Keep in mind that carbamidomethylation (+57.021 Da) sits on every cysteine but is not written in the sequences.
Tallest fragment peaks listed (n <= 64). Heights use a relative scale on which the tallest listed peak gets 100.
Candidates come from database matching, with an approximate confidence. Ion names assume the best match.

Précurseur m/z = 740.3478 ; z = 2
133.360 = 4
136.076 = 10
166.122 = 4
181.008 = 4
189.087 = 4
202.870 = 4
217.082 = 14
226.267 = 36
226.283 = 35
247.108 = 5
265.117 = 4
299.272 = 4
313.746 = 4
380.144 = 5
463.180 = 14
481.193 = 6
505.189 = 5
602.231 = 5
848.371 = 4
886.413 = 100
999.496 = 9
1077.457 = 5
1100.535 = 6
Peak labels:
y7: 886.413
b4-H2O: 463.180
b2: 217.082
imm(Y): 136.076
y8: 999.496
b4: 481.193
y9: 1100.535
int. YT-H2O: 247.108
b3: 380.144
a2: 189.087
int. YT: 265.117
Sequence: SEYTLPEGNQWR, very likely, 90%
Monoisotopic mass: 1478.6790 Da; Precursor error: +1.4 ppm; Matched intensity: 61%; Cleavages seen: 4 of 11; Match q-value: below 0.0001; Protein: AAA+ ATPase domain-containing protein (CHLRE_12g485800v5, A8IL08)

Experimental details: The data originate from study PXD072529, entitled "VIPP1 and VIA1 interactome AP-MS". Organisms in this study: Synechocystis sp. PCC 6803 and Chlamydomonas reinhardtii. Sample details: extract: co-immunoprecipitation eluate, in-gel trypsin digest. Proteolysis was carried out with trypsin. Fragment ions were generated by HCD.